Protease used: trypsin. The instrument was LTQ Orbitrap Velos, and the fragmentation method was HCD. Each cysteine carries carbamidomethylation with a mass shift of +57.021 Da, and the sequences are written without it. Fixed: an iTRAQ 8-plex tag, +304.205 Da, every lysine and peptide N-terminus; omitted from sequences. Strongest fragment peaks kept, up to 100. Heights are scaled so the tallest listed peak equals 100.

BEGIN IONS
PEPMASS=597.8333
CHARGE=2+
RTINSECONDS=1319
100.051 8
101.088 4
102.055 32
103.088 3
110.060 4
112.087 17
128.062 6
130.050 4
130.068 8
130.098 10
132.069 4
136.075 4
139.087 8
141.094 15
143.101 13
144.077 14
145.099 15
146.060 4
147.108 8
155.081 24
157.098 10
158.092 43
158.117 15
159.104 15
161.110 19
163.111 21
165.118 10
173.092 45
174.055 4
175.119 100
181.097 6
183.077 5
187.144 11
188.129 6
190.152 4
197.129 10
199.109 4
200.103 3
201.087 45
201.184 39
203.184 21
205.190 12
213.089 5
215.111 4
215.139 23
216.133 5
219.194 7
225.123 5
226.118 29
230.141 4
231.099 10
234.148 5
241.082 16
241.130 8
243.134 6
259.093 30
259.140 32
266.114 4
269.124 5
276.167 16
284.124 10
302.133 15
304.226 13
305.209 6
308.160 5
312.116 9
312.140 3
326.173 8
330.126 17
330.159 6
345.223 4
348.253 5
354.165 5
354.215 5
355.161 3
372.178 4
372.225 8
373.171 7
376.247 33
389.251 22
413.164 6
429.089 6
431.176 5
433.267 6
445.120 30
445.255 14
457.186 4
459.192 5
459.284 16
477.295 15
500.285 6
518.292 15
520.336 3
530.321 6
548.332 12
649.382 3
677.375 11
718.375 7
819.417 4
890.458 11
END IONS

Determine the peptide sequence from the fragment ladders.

Taking the precursor at m/z 597.8333 with its charge of 2+, we get a neutral mass of 1193.652 Da.

Starting from water plus a proton (19.018), the y series reads from the C-terminus:
y1 175.119: +156.101 = R
y2 276.167: +101.048 = T
y3 389.251: +113.084 = L/I
y4 518.292: +129.041 = E
y6 718.375: +200.083 = a gap that could be A + E
y7 819.417: +101.042 = T
Delta mass, final y ion to intact peptide (MH+): 375.24 = A with the terminal +304.21

Reading from the N-terminal end, the b series starts at a proton (1.007):
b1 376.247: +375.240 = A with the terminal +304.21
b2 477.295: +101.048 = T
b3 548.332: +71.037 = A
b4 677.375: +129.043 = E

This spectrum was matched to ATAEELTR, which has a computed mass of 1193.656 Da. Note that the steps do not separate L from I.

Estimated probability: 0.99
Assignments:
  175.12 y1
  276.17 y2
  389.25 y3
  518.29 y4
  718.38 y6
  819.42 y7
  376.25 b1
  477.30 b2
  548.33 b3
  677.38 b4
  158.09 y1-NH3
  259.14 y2-NH3
  372.23 y3-NH3
  500.29 y4-H2O
  459.28 b2-H2O
  530.32 b3-H2O
  348.25 a1
  520.34 a3
  649.38 a4
  284.12 internal TAE-H2O
  302.13 internal TAE
  312.12 internal AEE-H2O
  330.13 internal AEE
  354.17 internal EEL-H2O
  372.18 internal EEL
  431.18 internal TAEE
  102.06 E immonium
  112.09 R-NH3 immonium
  305.21 intact tag